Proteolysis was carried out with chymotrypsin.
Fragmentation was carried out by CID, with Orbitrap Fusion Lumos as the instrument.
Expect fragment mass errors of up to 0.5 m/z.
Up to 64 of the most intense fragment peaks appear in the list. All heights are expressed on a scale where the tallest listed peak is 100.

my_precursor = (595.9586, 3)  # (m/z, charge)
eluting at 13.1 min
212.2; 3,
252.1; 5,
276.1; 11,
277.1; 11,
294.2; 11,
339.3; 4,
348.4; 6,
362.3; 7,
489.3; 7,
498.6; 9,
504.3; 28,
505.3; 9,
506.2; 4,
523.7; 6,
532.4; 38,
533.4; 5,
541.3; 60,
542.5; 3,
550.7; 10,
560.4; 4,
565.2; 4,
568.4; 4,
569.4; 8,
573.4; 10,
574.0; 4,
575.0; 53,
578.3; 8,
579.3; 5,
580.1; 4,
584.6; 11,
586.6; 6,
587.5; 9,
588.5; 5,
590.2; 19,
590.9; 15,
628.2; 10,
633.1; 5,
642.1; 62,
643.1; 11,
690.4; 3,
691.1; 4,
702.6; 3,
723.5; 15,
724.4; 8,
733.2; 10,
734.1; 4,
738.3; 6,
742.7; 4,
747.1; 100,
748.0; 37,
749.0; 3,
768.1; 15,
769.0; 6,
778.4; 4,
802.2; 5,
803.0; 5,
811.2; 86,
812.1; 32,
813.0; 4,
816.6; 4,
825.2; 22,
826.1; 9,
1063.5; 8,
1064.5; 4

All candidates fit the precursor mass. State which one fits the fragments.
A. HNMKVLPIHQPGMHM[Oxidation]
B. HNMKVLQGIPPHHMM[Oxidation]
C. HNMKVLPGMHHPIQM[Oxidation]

Choose C, HNMKVLPGMHHPIQM[Oxidation].

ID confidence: very strong
Peak assignments:
252.1  b2
276.1  y2-H2O
277.1  y2-NH3
294.2  y2
362.3  b6++
498.6  b13+++
504.3  y4
505.3  y4 13C
532.4  y9++
541.3  b14+++
550.7  y14+++
573.4  b10++
590.2  p-H2O+++
642.1  b11++
690.4  b12++
702.6  y12++
723.5  b6
724.4  b6 13C
747.1  b13++
768.1  y13++
778.4  y6
811.2  b14++
825.2  y14++
1063.5  y9
1064.5  y9 13C